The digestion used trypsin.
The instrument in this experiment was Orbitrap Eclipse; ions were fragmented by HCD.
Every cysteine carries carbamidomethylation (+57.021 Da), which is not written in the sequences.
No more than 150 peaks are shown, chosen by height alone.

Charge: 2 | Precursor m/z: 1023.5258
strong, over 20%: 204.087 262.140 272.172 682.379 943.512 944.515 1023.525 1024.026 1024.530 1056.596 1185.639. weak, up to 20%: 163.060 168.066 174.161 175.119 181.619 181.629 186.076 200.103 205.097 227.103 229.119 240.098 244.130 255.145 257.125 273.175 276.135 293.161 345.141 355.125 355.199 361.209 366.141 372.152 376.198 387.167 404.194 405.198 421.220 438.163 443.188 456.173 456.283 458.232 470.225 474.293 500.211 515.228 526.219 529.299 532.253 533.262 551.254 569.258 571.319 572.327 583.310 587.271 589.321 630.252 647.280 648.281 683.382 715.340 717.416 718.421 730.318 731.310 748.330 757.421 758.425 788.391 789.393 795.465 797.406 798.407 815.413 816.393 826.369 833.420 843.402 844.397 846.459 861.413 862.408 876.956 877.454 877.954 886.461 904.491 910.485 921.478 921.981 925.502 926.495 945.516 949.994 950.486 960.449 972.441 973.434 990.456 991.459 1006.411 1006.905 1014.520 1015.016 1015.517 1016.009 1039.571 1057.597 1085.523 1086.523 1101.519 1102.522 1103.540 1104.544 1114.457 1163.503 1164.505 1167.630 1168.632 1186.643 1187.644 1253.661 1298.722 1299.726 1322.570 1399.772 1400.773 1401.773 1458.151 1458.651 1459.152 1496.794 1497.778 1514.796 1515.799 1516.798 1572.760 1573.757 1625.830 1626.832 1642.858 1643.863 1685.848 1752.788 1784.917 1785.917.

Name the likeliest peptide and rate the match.
FGAQQDTIEIPEKDLVDK
Confidence: 0.99
Alternative assignments: n/a

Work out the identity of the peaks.
y2 at 262.140 | y3 at 361.209 | y4 at 474.293 | y5 at 589.321 | y6 at 717.416 | y7 at 846.459 | y8 at 943.512 | y9 at 1056.596 | y10 at 1185.639 | y11 at 1298.722 | y12 at 1399.772 | y13 at 1514.796 | y14 at 1642.858 | y16++ at 921.478 | y17++ at 949.994 | b2 at 205.097 | b3 at 276.135 | b4 at 404.194 | b5 at 532.253 | b6 at 647.280 | b7 at 748.330 | b8 at 861.413 | b9 at 990.456 | b10 at 1103.540 | b14 at 1572.760 | b15 at 1685.848 | b16 at 1784.917 | y2-H2O at 244.130 | y4-H2O at 456.283 | y8-H2O at 925.502 | y9-NH3 at 1039.571 | y10-H2O at 1167.630 | y13-H2O at 1496.794 | y13-NH3 at 1497.778 | y14-NH3 at 1625.830 | y15-H2O++ at 876.956 | y15-NH3++ at 877.454 | b4-NH3 at 387.167 | b5-NH3 at 515.228 | b6-NH3 at 630.252 | b7-H2O at 730.318 | b8-H2O at 843.402 | b9-H2O at 972.441 | b10-H2O at 1085.523 | a4 at 376.198 | a8 at 833.420 | precursor-H2O++ at 1014.520 | precursor-NH3++ at 1015.016 | precursor++ at 1023.525 | int AQ at 200.103 | int PE at 227.103 | int DL at 229.119 | int QQ at 257.125 | int QDT at 345.141 | int PEK at 355.199 | int QQD at 372.152 | int AQQD at 443.188 | int PEKD at 470.225 | int PEKDL at 583.310 | int PEKDLV at 682.379 | b4 isotope at 405.198 | b5 isotope at 533.262 | b6 isotope at 648.281 | int PEKDLV isotope at 683.382 | y6 isotope at 718.421 | y15-NH3++ isotope at 877.954 | y16++ isotope at 921.981 | y8 isotope at 944.515 | y8 2nd isotope at 945.516 | b9 isotope at 991.459 | precursor-NH3++ isotope at 1015.517 | precursor++ isotope at 1024.026 | precursor++ 2nd isotope at 1024.530 | y9 isotope at 1057.597 | b10-H2O isotope at 1086.523 | b10 isotope at 1104.544 | y10-H2O isotope at 1168.632 | y10 isotope at 1186.643 | y10 2nd isotope at 1187.644 | y11 isotope at 1299.726 | y12 isotope at 1400.773 | y12 2nd isotope at 1401.773 | y13 isotope at 1515.799 | y13 2nd isotope at 1516.798 | b14 isotope at 1573.757 | y14-NH3 isotope at 1626.832 | y14 isotope at 1643.863 | b16 isotope at 1785.917

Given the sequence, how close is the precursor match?
The error is +2.6 ppm, given a calculated m/z of 1023.5231.